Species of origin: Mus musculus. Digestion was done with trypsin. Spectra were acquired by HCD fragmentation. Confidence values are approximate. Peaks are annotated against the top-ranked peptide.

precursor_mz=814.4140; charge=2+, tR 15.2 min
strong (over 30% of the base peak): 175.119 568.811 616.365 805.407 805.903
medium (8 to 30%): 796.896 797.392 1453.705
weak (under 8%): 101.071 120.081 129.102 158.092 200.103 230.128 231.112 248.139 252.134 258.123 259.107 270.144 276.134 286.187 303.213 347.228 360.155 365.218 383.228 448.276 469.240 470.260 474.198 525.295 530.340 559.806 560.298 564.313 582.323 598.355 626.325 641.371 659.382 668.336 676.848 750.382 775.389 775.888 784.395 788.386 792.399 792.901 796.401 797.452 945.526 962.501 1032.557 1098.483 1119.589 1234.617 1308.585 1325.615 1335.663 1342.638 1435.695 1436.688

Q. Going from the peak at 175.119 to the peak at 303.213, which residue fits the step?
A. Spacing 128.094 -> lysine (K), residue mass 128.095.

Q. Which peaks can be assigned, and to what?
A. 175.119 y1 | 303.213 y2 | 530.340 y4 | 659.382 y5 | 525.295 y8++ | 568.811 y9++ | 626.325 y10++ | 676.848 y11++ | 750.382 y12++ | 276.134 b2 | 1098.483 b9 | 1325.615 b11 | 1453.705 b12 | 158.092 y1-NH3 | 286.187 y2-NH3 | 641.371 y5-H2O | 945.526 y7-NH3 | 1032.557 y8-NH3 | 1119.589 y9-NH3 | 559.806 y9-H2O++ | 560.298 y9-NH3++ | 1234.617 y10-NH3 | 1335.663 y11-NH3 | 668.336 y11-NH3++ | 258.123 b2-H2O | 259.107 b2-NH3 | 360.155 b3-NH3 | 474.198 b4-H2O | 1308.585 b11-NH3 | 1435.695 b12-H2O | 1436.688 b12-NH3 | 101.071 a1 | 248.139 a2 | 805.407 precursor-H2O++ | 805.903 precursor-NH3++ | 120.081 Imm-F

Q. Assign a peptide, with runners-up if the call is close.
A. QFTDSSFREQVKR, 99%

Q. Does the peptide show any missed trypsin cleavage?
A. Missed cleavage count: 2; located after R8 and K12.

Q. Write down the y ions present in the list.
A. y1, y2, y4, y5, y8, y9, y10, y11 and y12.

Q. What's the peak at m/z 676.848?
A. m/z 676.848 is identified as y11++, representing the last 11 residues (TDSSFREQVKR), charge 2+.

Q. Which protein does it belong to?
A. Ceruloplasmin (Cp, Q61147), residues 781 to 793.